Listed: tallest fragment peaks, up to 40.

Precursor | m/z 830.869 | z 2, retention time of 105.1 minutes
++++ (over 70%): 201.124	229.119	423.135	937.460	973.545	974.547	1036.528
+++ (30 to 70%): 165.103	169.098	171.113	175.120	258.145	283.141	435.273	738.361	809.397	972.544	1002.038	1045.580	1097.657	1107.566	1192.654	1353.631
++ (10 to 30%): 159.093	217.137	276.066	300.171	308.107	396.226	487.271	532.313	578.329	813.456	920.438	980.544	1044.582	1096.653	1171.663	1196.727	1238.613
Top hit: FC[+57.0215]DMAVQAGMDIFR - 0.99
Mods: carbamidomethylation on C2 | Formula: C71H109N19O21S3 | Calculated mass: 1659.7208 Da | Matched intensity: 37% | Backbone bonds with an ion: 9 of 13 | Neutral mass: 1659.723 Da
Labelled peaks:
175.120  y1
308.107  b2
423.135  b3
435.273  y3
738.361  y6
809.397  y7
920.438  y8-NH3
937.460  y8
1036.528  y9
1107.566  y10
1238.613  y11
1353.631  y12

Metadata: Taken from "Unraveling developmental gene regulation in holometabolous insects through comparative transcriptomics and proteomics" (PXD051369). The sample under study is from Bombyx mori. The sample: material: whole animal; time: pupa, day 3 post-pupation; stage: pupa. The protease here was trypsin. Which instrument and fragmentation? Orbitrap Exploris 480 and HCD.